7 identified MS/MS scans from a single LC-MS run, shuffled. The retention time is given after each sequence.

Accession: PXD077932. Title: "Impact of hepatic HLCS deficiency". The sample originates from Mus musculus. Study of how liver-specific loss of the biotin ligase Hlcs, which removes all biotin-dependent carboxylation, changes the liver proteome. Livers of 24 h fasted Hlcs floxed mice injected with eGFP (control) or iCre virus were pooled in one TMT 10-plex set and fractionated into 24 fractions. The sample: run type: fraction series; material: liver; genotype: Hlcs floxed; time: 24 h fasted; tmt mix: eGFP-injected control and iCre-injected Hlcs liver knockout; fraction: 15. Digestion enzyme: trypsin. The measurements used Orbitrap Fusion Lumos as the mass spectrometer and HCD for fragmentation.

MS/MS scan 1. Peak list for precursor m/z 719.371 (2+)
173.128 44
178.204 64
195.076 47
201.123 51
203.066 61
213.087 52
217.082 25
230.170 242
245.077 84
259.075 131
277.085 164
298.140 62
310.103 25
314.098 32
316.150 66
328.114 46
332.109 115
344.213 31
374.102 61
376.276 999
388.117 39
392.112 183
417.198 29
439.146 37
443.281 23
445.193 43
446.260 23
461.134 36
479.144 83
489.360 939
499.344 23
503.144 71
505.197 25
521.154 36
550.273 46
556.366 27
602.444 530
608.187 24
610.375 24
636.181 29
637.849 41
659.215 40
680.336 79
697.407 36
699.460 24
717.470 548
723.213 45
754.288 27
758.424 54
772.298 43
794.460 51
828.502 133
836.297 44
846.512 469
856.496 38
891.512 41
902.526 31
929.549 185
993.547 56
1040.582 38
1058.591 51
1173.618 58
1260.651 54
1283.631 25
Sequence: ISDEM[Oxidation]EDIIK[TMT6plex] - 0.99
Ions assigned:
173.128 44 a2
178.204 64 unassigned
195.076 47 unassigned
201.123 51 b2
203.066 61 int. SD
213.087 52 unassigned
217.082 25 int. DE-CO
230.170 242 whole tag
245.077 84 int. DE
259.075 131 int. EM[Oxidation]-H2O
277.085 164 int. EM[Oxidation]
298.140 62 b3-H2O
310.103 25 unassigned
314.098 32 int. SDE-H2O
316.150 66 b3
328.114 46 unassigned
332.109 115 int. SDE
344.213 31 unassigned
374.102 61 int. DEM[Oxidation]-H2O
376.276 999 y1
388.117 39 unassigned
392.112 183 int. DEM[Oxidation]
417.198 29 a4
439.146 37 unassigned
443.281 23 unassigned
445.193 43 b4
446.260 23 unassigned
461.134 36 unassigned
479.144 83 int. SDEM[Oxidation]
489.360 939 y2
499.344 23 unassigned
503.144 71 unassigned
505.197 25 int. M[Oxidation]EDI
521.154 36 int. DEM[Oxidation]E
550.273 46 unassigned
556.366 27 unassigned
602.444 530 y3
608.187 24 unassigned
610.375 24 unassigned
636.181 29 unassigned
637.849 41 unassigned
659.215 40 unassigned
680.336 79 unassigned
697.407 36 unassigned
699.460 24 y4-H2O
717.470 548 y4
723.213 45 unassigned
754.288 27 unassigned
758.424 54 unassigned
772.298 43 b7-CH4SO
794.460 51 unassigned
828.502 133 y5-H2O
836.297 44 b7
846.512 469 y5
856.496 38 unassigned
891.512 41 unassigned
902.526 31 unassigned
929.549 185 y6-CH4SO
993.547 56 y6
1040.582 38 unassigned
1058.591 51 y7-CH4SO
1173.618 58 y8-CH4SO
1260.651 54 y9-CH4SO
1283.631 25 unassigned
Elution time: 43.2 minutes

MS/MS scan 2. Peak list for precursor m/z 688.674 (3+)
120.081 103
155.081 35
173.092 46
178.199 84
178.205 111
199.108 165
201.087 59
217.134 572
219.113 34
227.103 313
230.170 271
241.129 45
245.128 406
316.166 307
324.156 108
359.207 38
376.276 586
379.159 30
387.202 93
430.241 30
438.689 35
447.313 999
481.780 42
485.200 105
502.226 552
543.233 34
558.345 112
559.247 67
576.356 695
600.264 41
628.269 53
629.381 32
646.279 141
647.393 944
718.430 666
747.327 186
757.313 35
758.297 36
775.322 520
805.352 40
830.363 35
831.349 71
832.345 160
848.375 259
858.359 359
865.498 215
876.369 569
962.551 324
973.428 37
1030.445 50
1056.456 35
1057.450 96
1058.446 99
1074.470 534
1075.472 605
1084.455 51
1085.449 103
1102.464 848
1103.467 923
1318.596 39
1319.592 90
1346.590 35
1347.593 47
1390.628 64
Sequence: RETDGSETPEPFAAEAK[TMT6plex] - 0.99
Ions assigned:
120.081 103 imm F
155.081 35 unassigned
173.092 46 int. AE-CO
178.199 84 unassigned
178.205 111 unassigned
199.108 165 int. TP
201.087 59 int. AE
217.134 572 int. PF-CO
219.113 34 int. FA
227.103 313 int. PE
230.170 271 whole tag
241.129 45 unassigned
245.128 406 int. PF
316.166 307 int. PFA
324.156 108 int. PEP
359.207 38 a3
376.276 586 y1
379.159 30 b7-H2O++
387.202 93 b3
430.241 30 unassigned
438.689 35 b8++
447.313 999 y2
481.780 42 y7++
485.200 105 b4-NH3
502.226 552 b4
543.233 34 unassigned
558.345 112 y3-H2O
559.247 67 b5
576.356 695 y3
600.264 41 b11++
628.269 53 b6-H2O
629.381 32 y4-H2O
646.279 141 b6
647.393 944 y4
718.430 666 y5
747.327 186 a7
757.313 35 b7-H2O
758.297 36 b7-NH3
775.322 520 b7
805.352 40 unassigned
830.363 35 unassigned
831.349 71 unassigned
832.345 160 unassigned
848.375 259 a8
858.359 359 b8-H2O
865.498 215 y6
876.369 569 b8
962.551 324 y7
973.428 37 b9
1030.445 50 unassigned
1056.456 35 unassigned
1057.450 96 unassigned
1058.446 99 unassigned
1074.470 534 a10
1075.472 605 a10 13C
1084.455 51 b10-H2O
1085.449 103 unassigned
1102.464 848 b10
1103.467 923 b10 13C
1318.596 39 a12
1319.592 90 unassigned
1346.590 35 b12
1347.593 47 b12 13C
1390.628 64 unassigned
Elution time: 41.0 minutes

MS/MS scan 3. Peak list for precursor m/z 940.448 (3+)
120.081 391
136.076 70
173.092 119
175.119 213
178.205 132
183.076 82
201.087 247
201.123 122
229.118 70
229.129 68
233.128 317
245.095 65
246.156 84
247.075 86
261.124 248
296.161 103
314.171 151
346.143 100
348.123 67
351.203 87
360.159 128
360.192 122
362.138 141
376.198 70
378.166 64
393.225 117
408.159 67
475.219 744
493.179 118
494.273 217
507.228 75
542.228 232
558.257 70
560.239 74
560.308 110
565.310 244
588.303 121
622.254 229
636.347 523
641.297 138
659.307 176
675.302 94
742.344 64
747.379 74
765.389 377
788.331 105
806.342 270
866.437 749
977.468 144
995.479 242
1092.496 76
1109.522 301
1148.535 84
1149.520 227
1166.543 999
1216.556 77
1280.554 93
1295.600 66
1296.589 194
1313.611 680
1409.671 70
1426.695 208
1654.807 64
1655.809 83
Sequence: EALMDVM[Oxidation]PYVDILFGNETEAATFAR - 0.99
Ions assigned:
120.081 391 imm F
136.076 70 imm Y
173.092 119 a2
175.119 213 y1
178.205 132 unassigned
183.076 82 b2-H2O
201.087 247 b2
201.123 122 int. DI-CO
229.118 70 int. DI
229.129 68 y2-NH3
233.128 317 int. PY-CO
245.095 65 int. M[Oxidation]P
246.156 84 y2
247.075 86 int. MD
261.124 248 int. PY
296.161 103 b3-H2O
314.171 151 b3
346.143 100 int. MDV
348.123 67 unassigned
351.203 87 unassigned
360.159 128 int. LMD
360.192 122 int. PYV
362.138 141 int. DVM[Oxidation]
376.198 70 y3-NH3
378.166 64 int. YVD
393.225 117 y3
408.159 67 int. M[Oxidation]PY
475.219 744 int. PYVD
493.179 118 int. MDVM[Oxidation]
494.273 217 y4
507.228 75 int. VM[Oxidation]PY
542.228 232 b5-H2O
558.257 70 unassigned
560.239 74 b5
560.308 110 unassigned
565.310 244 y5
588.303 121 int. PYVDI
622.254 229 unassigned
636.347 523 y6
641.297 138 b6-H2O
659.307 176 b6
675.302 94 unassigned
742.344 64 b7-CH4SO
747.379 74 y7-H2O
765.389 377 y7
788.331 105 b7-H2O
806.342 270 b7
866.437 749 y8
977.468 144 y9-H2O
995.479 242 y9
1092.496 76 y10-NH3
1109.522 301 y10
1148.535 84 y11-H2O
1149.520 227 y11-NH3
1166.543 999 y11
1216.556 77 b11-CH4SO
1280.554 93 b11
1295.600 66 y12-H2O
1296.589 194 y12-NH3
1313.611 680 y12
1409.671 70 y13-NH3
1426.695 208 y13
1654.807 64 y15
1655.809 83 y15 13C
Elution time: 81.0 minutes

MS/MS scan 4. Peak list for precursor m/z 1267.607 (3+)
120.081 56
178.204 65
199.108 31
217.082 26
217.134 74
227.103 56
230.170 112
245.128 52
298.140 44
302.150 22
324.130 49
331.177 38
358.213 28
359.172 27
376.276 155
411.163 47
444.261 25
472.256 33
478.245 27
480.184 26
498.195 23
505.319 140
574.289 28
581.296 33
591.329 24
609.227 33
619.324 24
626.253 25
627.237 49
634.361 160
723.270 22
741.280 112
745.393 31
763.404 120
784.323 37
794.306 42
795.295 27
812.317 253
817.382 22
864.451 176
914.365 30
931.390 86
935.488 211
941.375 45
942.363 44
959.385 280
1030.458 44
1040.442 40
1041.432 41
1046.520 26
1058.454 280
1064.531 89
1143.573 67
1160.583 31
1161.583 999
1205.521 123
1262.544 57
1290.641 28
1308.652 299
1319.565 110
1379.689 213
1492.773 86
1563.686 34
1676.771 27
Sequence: ADHSSENAFVFGGPFLTDESSLLAFPEATEEEK[TMT6plex] - 0.99
Ions assigned:
120.081 56 imm F
178.204 65 unassigned
199.108 31 int. PE-CO
217.082 26 int. SE
217.134 74 int. PF-CO
227.103 56 int. PE
230.170 112 whole tag
245.128 52 int. PF
298.140 44 int. PEA
302.150 22 int. GPF
324.130 49 b3
331.177 38 unassigned
358.213 28 int. PFL
359.172 27 int. FGGP
376.276 155 y1
411.163 47 b4
444.261 25 unassigned
472.256 33 unassigned
478.245 27 unassigned
480.184 26 b5-H2O
498.195 23 b5
505.319 140 y2
574.289 28 int. PFLTD
581.296 33 y8++
591.329 24 unassigned
609.227 33 b6-H2O
619.324 24 unassigned
626.253 25 unassigned
627.237 49 b6
634.361 160 y3
723.270 22 b7-H2O
741.280 112 b7
745.393 31 y4-H2O
763.404 120 y4
784.323 37 a8
794.306 42 b8-H2O
795.295 27 b8-NH3
812.317 253 b8
817.382 22 unassigned
864.451 176 y5
914.365 30 unassigned
931.390 86 a9
935.488 211 y6
941.375 45 b9-H2O
942.363 44 b9-NH3
959.385 280 b9
1030.458 44 a10
1040.442 40 b10-H2O
1041.432 41 b10-NH3
1046.520 26 y7-H2O
1058.454 280 b10
1064.531 89 y7
1143.573 67 y8-H2O
1160.583 31 unassigned
1161.583 999 y8
1205.521 123 b11
1262.544 57 b12
1290.641 28 y9-H2O
1308.652 299 y9
1319.565 110 b13
1379.689 213 y10
1492.773 86 y11
1563.686 34 b15
1676.771 27 b16
Elution time: 77.3 minutes

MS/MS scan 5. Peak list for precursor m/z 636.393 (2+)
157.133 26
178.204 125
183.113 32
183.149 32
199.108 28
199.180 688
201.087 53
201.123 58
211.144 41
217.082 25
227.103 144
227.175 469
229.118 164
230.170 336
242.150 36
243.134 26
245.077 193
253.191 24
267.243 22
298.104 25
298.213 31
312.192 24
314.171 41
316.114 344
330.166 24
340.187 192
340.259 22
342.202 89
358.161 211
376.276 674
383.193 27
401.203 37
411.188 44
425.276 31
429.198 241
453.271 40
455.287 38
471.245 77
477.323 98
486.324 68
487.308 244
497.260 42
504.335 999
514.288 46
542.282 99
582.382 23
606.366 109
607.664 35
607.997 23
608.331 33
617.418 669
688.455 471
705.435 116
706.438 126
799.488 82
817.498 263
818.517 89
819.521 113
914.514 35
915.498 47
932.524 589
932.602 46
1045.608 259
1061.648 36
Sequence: LLIDEAIQK[TMT6plex] - 0.99
Ions assigned:
157.133 26 unassigned
178.204 125 unassigned
183.113 32 unassigned
183.149 32 unassigned
199.108 28 unassigned
199.180 688 a2
201.087 53 int. EA
201.123 58 int. ID-CO
211.144 41 unassigned
217.082 25 int. DE-CO
227.103 144 unassigned
227.175 469 b2
229.118 164 int. ID
230.170 336 whole tag
242.150 36 int. IQ
243.134 26 unassigned
245.077 193 int. DE
253.191 24 unassigned
267.243 22 unassigned
298.104 25 int. DEA-H2O
298.213 31 unassigned
312.192 24 unassigned
314.171 41 int. EAI
316.114 344 int. DEA
330.166 24 unassigned
340.187 192 unassigned
340.259 22 b3
342.202 89 int. LID
358.161 211 int. IDE
376.276 674 y1
383.193 27 unassigned
401.203 37 unassigned
411.188 44 unassigned
425.276 31 unassigned
429.198 241 int. IDEA
453.271 40 unassigned
455.287 38 b4
471.245 77 int. LIDE
477.323 98 unassigned
486.324 68 y2-H2O
487.308 244 y2-NH3
497.260 42 unassigned
504.335 999 y2
514.288 46 unassigned
542.282 99 unassigned
582.382 23 unassigned
606.366 109 unassigned
607.664 35 unassigned
607.997 23 unassigned
608.331 33 unassigned
617.418 669 y3
688.455 471 y4
705.435 116 unassigned
706.438 126 unassigned
799.488 82 y5-H2O
817.498 263 y5
818.517 89 unassigned
819.521 113 unassigned
914.514 35 y6-H2O
915.498 47 y6-NH3
932.524 589 y6
932.602 46 unassigned
1045.608 259 y7
1061.648 36 unassigned
Elution time: 57.9 minutes

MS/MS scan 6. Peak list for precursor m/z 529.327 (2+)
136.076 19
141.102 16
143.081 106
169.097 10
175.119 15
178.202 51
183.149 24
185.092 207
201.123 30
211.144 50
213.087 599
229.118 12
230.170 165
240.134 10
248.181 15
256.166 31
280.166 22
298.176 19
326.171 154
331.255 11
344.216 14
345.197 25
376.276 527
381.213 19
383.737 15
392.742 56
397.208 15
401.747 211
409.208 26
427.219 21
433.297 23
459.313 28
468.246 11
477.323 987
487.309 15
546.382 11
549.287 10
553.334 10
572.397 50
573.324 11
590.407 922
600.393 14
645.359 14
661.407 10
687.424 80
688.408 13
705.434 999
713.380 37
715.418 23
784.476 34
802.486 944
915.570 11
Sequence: AALPDLTK[TMT6plex] - 0.99
Ions assigned:
136.076 19 unassigned
141.102 16 unassigned
143.081 106 b2
169.097 10 unassigned
175.119 15 unassigned
178.202 51 unassigned
183.149 24 int. LP-CO
185.092 207 int. PD-CO
201.123 30 int. DL-CO
211.144 50 int. LP
213.087 599 int. PD
229.118 12 int. DL
230.170 165 whole tag
240.134 10 unassigned
248.181 15 unassigned
256.166 31 b3
280.166 22 unassigned
298.176 19 unassigned
326.171 154 int. LPD
331.255 11 unassigned
344.216 14 y4-H2O++
345.197 25 unassigned
376.276 527 y1
381.213 19 unassigned
383.737 15 unassigned
392.742 56 y5-H2O++
397.208 15 int. ALPD
401.747 211 y5++
409.208 26 unassigned
427.219 21 int. PDLT
433.297 23 unassigned
459.313 28 y2-H2O
468.246 11 b5
477.323 987 y2
487.309 15 unassigned
546.382 11 unassigned
549.287 10 unassigned
553.334 10 unassigned
572.397 50 y3-H2O
573.324 11 unassigned
590.407 922 y3
600.393 14 unassigned
645.359 14 unassigned
661.407 10 unassigned
687.424 80 y4-H2O
688.408 13 y4-NH3
705.434 999 y4
713.380 37 unassigned
715.418 23 unassigned
784.476 34 y5-H2O
802.486 944 y5
915.570 11 y6
Elution time: 47.9 minutes

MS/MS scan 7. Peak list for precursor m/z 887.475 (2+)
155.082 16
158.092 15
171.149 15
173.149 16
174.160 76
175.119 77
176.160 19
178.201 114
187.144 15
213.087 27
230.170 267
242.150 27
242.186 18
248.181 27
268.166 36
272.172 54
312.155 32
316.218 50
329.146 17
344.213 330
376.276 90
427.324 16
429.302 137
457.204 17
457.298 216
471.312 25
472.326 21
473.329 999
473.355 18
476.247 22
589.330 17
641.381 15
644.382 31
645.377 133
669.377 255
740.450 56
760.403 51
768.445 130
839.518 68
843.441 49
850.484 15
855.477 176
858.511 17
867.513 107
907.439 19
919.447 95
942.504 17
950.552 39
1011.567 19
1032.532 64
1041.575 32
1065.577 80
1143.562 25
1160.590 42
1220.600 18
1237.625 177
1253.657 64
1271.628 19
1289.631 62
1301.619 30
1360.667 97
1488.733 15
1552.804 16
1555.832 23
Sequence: [TMT6plex]-NLPDVVM[Oxidation]N[Deamidated]GDPK[TMT6plex] - 0.99
Ions assigned:
155.082 16 unassigned
158.092 15 unassigned
171.149 15 unassigned
173.149 16 unassigned
174.160 76 unassigned
175.119 77 unassigned
176.160 19 unassigned
178.201 114 unassigned
187.144 15 unassigned
213.087 27 int. PD
230.170 267 whole tag
242.150 27 unassigned
242.186 18 unassigned
248.181 27 unassigned
268.166 36 unassigned
272.172 54 unassigned
312.155 32 int. PDV
316.218 50 a1
329.146 17 unassigned
344.213 330 b1
376.276 90 y1
427.324 16 unassigned
429.302 137 a2
457.204 17 unassigned
457.298 216 b2
471.312 25 unassigned
472.326 21 unassigned
473.329 999 y2
473.355 18 unassigned
476.247 22 unassigned
589.330 17 unassigned
641.381 15 a4
644.382 31 unassigned
645.377 133 y4
669.377 255 b4
740.450 56 a5
760.403 51 y5
768.445 130 b5
839.518 68 a6
843.441 49 y6-CH4SO
850.484 15 b6-NH3
855.477 176 precursor-CH4SO++
858.511 17 unassigned
867.513 107 b6
907.439 19 y6
919.447 95 unassigned
942.504 17 y7-CH4SO
950.552 39 b7-CH4SO
1011.567 19 unassigned
1032.532 64 unassigned
1041.575 32 y8-CH4SO
1065.577 80 b8-CH4SO
1143.562 25 unassigned
1160.590 42 unassigned
1220.600 18 y9
1237.625 177 b10-CH4SO
1253.657 64 y10-CH4SO
1271.628 19 unassigned
1289.631 62 unassigned
1301.619 30 b10
1360.667 97 unassigned
1488.733 15 unassigned
1552.804 16 unassigned
1555.832 23 unassigned
Elution time: 53.5 minutes